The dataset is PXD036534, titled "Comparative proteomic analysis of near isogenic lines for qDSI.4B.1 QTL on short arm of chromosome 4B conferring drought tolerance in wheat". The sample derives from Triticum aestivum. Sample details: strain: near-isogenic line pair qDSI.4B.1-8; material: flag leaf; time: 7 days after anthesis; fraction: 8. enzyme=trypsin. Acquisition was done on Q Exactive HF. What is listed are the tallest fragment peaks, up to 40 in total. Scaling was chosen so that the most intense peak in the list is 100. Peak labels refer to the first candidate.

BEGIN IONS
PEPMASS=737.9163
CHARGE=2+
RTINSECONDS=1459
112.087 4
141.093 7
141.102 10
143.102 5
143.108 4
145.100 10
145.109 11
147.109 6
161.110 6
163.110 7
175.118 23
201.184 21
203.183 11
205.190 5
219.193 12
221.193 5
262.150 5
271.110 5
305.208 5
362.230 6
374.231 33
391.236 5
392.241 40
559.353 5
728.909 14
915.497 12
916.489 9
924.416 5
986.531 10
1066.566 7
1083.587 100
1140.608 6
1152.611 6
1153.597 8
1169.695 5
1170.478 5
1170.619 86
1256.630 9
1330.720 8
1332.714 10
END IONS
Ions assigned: 175.118 -> y1 +R; 262.150 -> y2 +S; 559.353 -> y5 +LAI; 915.497 -> y9; 986.531 -> y10 +A; 1083.587 -> y11 +P; 392.241 -> b1 +(+304.21)-S; 1066.566 -> y11-NH3; 728.909 -> p-H2O^2; 112.087 -> immonium R-NH3
Proposed peptide: (+304.21)-SPAGGQNLAISR
Certainty: 99%
Competing matches: none
Modified residues: an iTRAQ 8-plex tag on the N-terminus | Formula: C55[13C]7H107N20[15N]O20 | Calculated mass: 1473.8206 Da | Precursor mass error: -1.8 ppm | Intensity explained: 40% | Bonds covered: 6 of 11 | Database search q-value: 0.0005 | Precursor neutral mass: 1473.818 Da